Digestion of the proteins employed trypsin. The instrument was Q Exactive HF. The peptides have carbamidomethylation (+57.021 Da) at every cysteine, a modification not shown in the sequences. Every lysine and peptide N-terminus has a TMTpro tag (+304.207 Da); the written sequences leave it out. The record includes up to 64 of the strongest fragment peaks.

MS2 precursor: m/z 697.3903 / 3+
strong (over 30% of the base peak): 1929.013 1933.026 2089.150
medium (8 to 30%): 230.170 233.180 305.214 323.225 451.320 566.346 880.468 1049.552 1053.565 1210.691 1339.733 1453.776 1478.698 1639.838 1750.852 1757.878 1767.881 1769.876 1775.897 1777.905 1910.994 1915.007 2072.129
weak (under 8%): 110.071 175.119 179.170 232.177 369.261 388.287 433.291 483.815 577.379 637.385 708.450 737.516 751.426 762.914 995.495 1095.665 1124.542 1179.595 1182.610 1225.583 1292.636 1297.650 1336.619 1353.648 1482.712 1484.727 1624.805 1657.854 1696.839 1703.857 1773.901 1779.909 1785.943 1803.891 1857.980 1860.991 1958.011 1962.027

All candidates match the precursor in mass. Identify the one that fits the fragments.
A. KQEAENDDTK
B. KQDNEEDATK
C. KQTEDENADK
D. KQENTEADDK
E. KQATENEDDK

KQTEDENADK, labeled C.

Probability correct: 0.99
Peak assignments: 451.320 [y1+] | 1210.691 [b5+] | 1639.838 [b9+] | 1453.776 [b7+] | 880.468 [y5+] | 1339.733 [b6+] | 305.214 [whole tag] | 566.346 [y2+] | 637.385 [y3+] | 751.426 [y4+] | 1095.665 [b4+] | 995.495 [y6+] | 1225.583 [y8+] | 369.261 [b1++] | 1353.648 [y9+] | 762.914 [b8++] | 1124.542 [y7+] | 483.815 [b3++] | 737.516 [b1+] | 433.291 [b2++] | 1336.619 [y9-NH3+]